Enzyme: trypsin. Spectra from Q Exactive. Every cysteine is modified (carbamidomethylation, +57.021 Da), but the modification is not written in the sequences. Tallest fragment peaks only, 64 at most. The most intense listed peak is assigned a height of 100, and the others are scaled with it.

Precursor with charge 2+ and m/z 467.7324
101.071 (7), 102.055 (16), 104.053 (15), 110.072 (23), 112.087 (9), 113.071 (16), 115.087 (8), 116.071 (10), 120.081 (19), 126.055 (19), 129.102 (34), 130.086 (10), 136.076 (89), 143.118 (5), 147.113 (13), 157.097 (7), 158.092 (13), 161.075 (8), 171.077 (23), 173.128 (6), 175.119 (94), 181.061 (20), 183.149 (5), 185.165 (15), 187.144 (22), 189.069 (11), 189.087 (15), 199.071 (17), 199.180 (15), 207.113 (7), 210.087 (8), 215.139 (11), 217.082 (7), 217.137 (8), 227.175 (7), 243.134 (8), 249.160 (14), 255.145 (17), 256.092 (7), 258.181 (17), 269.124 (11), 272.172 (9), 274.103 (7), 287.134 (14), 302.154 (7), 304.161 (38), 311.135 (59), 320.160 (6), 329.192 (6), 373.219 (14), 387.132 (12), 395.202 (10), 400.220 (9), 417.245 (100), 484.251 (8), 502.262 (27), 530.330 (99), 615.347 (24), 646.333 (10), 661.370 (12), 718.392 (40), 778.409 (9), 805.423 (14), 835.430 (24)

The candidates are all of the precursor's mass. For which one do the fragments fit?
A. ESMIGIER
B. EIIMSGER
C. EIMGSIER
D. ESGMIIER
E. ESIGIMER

Best fit: D

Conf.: 90%
Fragment matches:
a1 102.055
imm(M) 104.053
imm(R-NH3) 112.087
y1-NH3 158.092
internal GM-CO 161.075
y1 175.119
internal GM 189.069
a2 189.087
b2-H2O 199.071
internal II-CO 199.180
internal IE-CO 215.139
b2 217.082
internal II 227.175
internal IE 243.134
b3-H2O 256.092
b3 274.103
y2-NH3 287.134
internal GMI 302.154
y2 304.161
b4-H2O 387.132
y3-NH3 400.220
y3 417.245
y4 530.330
y5 661.370
y6 718.392
y7 805.423